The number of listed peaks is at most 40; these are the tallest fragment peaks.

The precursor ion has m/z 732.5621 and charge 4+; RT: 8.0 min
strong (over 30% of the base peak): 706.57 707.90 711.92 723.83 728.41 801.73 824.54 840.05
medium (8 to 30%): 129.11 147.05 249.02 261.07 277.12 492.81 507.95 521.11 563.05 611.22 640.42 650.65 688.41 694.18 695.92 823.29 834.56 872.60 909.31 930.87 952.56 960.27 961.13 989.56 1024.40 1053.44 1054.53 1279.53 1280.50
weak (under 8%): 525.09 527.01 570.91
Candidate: M(ox)ENC(diox)LGDSRHEAEKPETSENTETSGK
Confidence: doubtful
Assignments: y1-H2O+ 129.11 | y1+ 147.05 | a2+ 249.02 | y5++ 261.07 | b2+ 277.12 | b13+++ or b4-H2O+ 507.95 | y5+ 521.11 | y10++ 527.01 | a5+ 611.22 | y12++ 640.42 | b18+++ 688.41 | y19+++ 706.57 | parent-H2O++++ 728.41 | y22+++ 801.73 | b14++ 824.54 | y9+ 952.56 | y10+ 1053.44 | y12+ 1279.53 | y12+ M+1 1280.50

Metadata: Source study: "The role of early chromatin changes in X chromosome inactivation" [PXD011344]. The material is from Mus musculus. Sample details: strain: TX1072 female embryonic stem cell line or derived clone; material: embryonic stem cell nuclear extract; extract: anti-FLAG immunoprecipitation, on-bead digest. The digestion used trypsin. Data were collected with HCD fragmentation on Orbitrap Fusion. Fragments were measured at unit resolution, so match them within 0.5 m/z.